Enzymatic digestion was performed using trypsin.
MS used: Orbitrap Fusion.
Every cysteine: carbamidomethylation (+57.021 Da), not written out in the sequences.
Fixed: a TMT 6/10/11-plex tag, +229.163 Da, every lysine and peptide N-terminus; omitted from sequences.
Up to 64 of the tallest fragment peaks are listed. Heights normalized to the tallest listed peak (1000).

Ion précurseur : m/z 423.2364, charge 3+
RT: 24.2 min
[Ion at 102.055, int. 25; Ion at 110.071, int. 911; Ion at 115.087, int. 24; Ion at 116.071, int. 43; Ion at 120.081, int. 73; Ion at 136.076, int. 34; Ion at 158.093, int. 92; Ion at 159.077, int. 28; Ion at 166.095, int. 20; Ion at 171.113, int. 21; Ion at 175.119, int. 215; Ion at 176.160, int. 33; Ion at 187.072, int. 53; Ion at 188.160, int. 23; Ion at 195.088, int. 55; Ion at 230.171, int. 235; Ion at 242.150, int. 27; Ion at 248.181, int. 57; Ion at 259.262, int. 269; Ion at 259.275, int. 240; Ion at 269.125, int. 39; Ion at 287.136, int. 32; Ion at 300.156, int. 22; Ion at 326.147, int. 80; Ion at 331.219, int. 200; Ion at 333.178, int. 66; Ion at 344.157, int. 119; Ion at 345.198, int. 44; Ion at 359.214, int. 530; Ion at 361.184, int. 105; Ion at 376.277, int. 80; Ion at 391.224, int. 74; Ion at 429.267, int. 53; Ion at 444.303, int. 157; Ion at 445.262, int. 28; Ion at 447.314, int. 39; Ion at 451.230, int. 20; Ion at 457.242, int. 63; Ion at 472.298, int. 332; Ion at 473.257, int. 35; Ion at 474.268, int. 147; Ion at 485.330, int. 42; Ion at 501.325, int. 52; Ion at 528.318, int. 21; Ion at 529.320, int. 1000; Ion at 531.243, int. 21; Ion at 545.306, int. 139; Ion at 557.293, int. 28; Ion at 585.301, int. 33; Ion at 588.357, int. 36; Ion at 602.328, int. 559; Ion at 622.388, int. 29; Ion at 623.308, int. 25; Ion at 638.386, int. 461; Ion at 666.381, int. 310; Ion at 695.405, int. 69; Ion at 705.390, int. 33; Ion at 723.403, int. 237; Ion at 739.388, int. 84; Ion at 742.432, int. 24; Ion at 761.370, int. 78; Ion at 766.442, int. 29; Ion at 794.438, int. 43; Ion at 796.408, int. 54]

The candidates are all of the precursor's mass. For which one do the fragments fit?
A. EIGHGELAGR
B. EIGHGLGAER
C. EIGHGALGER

Choice C, EIGHGALGER. b and y ions matched: 10 for A, 10 for B and 13 for C.

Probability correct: 99%
Peak labels:
175.119	y1
361.184	y3
474.268	y4
545.306	y5
602.328	y6
739.388	y7
796.408	y8
359.214	b1
472.298	b2
529.320	b3
666.381	b4
723.403	b5
794.438	b6
158.093	y1-NH3
287.136	y2-NH3
344.157	y3-NH3
457.242	y4-NH3
585.301	y6-NH3
705.390	b5-H2O
445.262	b7-H2O²⁺
331.219	a1
444.303	a2
501.325	a3
638.386	a4
695.405	a5
766.442	a6
159.077	internal-GE-CO
171.113	internal-IG
187.072	internal-GE
195.088	internal-GH
242.150	internal-GAL
300.156	internal-LGE
102.055	imm(E)
110.071	imm(H)
230.171	intact tag